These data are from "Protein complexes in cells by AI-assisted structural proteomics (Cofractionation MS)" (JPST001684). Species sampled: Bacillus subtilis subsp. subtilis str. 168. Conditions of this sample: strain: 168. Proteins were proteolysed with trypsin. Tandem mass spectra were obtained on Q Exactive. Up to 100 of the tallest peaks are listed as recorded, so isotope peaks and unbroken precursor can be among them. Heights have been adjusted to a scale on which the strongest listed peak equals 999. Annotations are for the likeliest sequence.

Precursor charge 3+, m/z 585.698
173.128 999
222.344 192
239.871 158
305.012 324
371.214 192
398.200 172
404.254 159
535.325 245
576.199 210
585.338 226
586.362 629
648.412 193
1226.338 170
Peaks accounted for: 173.128: a2 | 535.325: y5 | 648.412: y6
Candidates:
* SLPSNVLIAIVLGAFLK [60%]
Measured neutral mass: 1754.072 Da